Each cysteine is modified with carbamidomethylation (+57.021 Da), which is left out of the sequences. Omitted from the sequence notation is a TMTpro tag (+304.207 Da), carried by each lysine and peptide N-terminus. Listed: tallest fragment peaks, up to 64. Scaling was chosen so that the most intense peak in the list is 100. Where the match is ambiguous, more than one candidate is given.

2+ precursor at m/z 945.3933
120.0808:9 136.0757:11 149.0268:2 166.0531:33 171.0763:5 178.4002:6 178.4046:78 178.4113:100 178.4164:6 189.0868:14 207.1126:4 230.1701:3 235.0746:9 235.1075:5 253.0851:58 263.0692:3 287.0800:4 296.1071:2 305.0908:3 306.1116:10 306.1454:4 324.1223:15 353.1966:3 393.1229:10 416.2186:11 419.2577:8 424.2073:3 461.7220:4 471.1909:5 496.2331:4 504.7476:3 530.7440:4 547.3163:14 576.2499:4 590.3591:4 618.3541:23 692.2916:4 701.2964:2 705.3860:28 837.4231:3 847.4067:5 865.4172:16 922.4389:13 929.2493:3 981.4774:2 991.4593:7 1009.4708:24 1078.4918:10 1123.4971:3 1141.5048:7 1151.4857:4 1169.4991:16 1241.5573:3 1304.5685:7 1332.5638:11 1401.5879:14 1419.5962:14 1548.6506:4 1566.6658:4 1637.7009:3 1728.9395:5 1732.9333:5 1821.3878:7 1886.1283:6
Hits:
1. NQASCGSCYSFASM(ox) - high
PTMs: oxidation on M14 | Theoretical neutral mass: 1888.7715 Da | Explained intensity: 58% | Species: Homo sapiens | Precursor neutral mass: 1888.772 Da | Specificity: one end was not made by the enzyme | Residues whose order the peaks leave open: none
What each peak is: 166.05 [y1 +M(ox)]; 253.09 [y2 +S]; 324.12 [y3 +A]; 471.19 [y4 +F]; 419.26 [b1 +N]; 547.32 [b2 +Q]; 618.35 [b3 +A]; 705.39 [b4 +S]; 865.42 [b5 +C]; 922.44 [b6 +G]; 1009.47 [b7 +S]; 1169.50 [b8 +C]; 1332.56 [b9 +Y]; 1419.60 [b10 +S]; 1566.67 [b11 +F]; 1637.70 [b12 +A]; 189.09 [y2-CH4SO]; 235.07 [y2-H2O]; 306.11 [y3-H2O]; 847.41 [b5-H2O]; 991.46 [b7-H2O]; 1151.49 [b8-H2O]; 1401.59 [b10-H2O]; 1548.65 [b11-H2O]; 590.36 [a3]; 837.42 [a5]; 981.48 [a7]; 1141.50 [a8]; 1304.57 [a9]; 207.11 [int. SF-CO]; 235.11 [int. SF]; 287.08 [int. SCG-H2O]; 305.09 [int. SCG]; 306.15 [int. SFA]; 120.08 [imm F]; 136.08 [imm Y]

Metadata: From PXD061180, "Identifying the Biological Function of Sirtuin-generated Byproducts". The sample was taken from Homo sapiens. Sample conditions: strain: HCT116; material: cell lysate; extract: soluble fraction after 48-58 °C heat gradient; multiplexed treatments: water control, O-acetyl-ADP-ribose, ADP-ribose, nicotinamide, NAD, AMP (1 mM each). Cleaved with trypsin. Mass spectrometer: Orbitrap Fusion Lumos. Fragmentation method: HCD.